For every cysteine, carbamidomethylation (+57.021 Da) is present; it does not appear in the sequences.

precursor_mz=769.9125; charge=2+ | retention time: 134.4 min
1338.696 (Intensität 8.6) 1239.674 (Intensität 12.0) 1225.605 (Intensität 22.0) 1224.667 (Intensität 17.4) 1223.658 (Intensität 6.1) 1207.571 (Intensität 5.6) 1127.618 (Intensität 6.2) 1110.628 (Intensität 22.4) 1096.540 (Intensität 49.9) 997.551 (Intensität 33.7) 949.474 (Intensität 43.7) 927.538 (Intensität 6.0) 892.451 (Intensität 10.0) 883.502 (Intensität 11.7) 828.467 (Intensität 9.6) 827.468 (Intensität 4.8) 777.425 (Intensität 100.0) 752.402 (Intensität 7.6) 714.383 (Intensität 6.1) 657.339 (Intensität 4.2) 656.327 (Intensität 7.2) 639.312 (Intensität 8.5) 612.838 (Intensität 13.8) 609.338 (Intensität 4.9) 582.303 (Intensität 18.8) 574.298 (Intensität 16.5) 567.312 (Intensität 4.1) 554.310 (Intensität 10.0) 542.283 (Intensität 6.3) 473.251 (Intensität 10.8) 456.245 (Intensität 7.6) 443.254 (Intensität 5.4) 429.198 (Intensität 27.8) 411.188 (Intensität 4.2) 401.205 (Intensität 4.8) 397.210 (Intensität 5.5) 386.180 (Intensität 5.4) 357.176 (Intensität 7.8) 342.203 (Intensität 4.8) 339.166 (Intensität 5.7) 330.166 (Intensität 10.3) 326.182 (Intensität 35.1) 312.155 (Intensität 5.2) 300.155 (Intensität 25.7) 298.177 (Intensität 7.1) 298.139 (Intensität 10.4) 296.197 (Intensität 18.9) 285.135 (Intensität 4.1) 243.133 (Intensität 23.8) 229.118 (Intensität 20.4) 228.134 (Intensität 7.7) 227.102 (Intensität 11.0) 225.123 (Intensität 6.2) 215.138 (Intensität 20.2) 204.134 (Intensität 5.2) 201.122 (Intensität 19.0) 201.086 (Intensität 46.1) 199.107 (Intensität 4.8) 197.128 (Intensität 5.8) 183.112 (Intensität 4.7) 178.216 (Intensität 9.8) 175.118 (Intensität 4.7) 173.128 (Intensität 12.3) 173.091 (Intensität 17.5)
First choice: AEVEINIPVTFHGL - 0.99
Calculated mass: 1537.8140 Da | Error: -2.3 ppm | Source protein: Retinoid isomerohydrolase (RPE65, Q16518) | Organism: Homo sapiens | Cleavage: one end was not made by the enzyme | Residues whose order the peaks leave open: A1-E2, I7-V9, H12-L14
Peak identities: b2 (201.086), y3 (326.182), y9 (997.551), b4 (429.198), b3 (300.155), y10 (1110.628), internal PVTFH (582.303), a2 (173.091), y5 (574.298), y11 (1239.674), y8 (883.502), y4 (473.251), internal EIN (357.176), internal VEIN (456.245), y7-18 (752.402), b6 (656.327), internal PVT (298.177), b5 (542.283), internal EIN-18 (339.166), internal TFH (386.180), a4 (401.205), internal VEI (342.203), b4-18 (411.188)

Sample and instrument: Taxonomy: Homo sapiens. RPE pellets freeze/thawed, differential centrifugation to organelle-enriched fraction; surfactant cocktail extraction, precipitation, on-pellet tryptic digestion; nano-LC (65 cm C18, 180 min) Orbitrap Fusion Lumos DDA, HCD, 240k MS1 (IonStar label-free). Peptides were generated by digestion with trypsin. Which instrument? Orbitrap Fusion Lumos.